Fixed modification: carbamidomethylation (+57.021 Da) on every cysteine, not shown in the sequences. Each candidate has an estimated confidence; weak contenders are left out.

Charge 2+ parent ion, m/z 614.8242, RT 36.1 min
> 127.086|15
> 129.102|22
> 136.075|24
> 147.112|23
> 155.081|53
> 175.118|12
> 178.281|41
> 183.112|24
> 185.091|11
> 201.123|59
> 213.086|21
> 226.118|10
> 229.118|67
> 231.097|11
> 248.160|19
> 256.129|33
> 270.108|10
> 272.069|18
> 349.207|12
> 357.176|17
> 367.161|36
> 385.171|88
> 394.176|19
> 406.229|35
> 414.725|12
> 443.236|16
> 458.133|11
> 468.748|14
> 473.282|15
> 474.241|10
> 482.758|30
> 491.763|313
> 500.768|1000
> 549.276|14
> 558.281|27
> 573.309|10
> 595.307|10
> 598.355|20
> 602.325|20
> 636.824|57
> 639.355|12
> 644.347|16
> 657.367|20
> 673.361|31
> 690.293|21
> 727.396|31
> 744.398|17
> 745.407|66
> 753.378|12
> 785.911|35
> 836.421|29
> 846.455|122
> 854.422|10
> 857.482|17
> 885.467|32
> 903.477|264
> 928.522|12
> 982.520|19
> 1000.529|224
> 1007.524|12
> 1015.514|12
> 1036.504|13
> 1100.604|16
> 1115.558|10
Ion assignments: 127.086: int. PG-CO, 129.102: y1-H2O, 147.112: y1, 155.081: int. PG, 185.091: int. DP-CO, 201.123: a2, 213.086: int. DP, 229.118: b2, 231.097: int. TE, 248.160: y2, 256.129: int. PGT, 270.108: int. DPG, 349.207: y3, 385.171: int. PGTE, 406.229: y4, 414.725: y8-H2O(2+), 443.236: y9-H2O(2+), 491.763: y10-H2O(2+), 500.768: y10(2+), 549.276: y11-H2O(2+), 558.281: y11(2+), 595.307: int. PGTEPL, 598.355: y6-H2O, 727.396: y7-H2O, 745.407: y7, 846.455: y8, 885.467: y9-H2O, 903.477: y9, 982.520: y10-H2O, 1000.529: y10, 1115.558: y11
Proposed peptide: LDPGTEPLGTTK
Reliability: firm
PTMs: none
Elemental formula: C53H89N13O20
Theoretical neutral mass: 1227.6347 Da
Mass error: -0.7 ppm
Explained intensity: 80%
Cleavages seen: 9 of 11
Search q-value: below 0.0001
Organism: Homo sapiens
Neutral mass: 1227.634 Da

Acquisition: Sample species: Homo sapiens. Experimental condition: strain: U2OS; material: cells; genotype: overexpression of TMEM55B-GFP; extract: GFP immunoprecipitation, gel bands. Digestion: trypsin. The peptide ions were fragmented by HCD; the mass spectrometer was Orbitrap Fusion Lumos.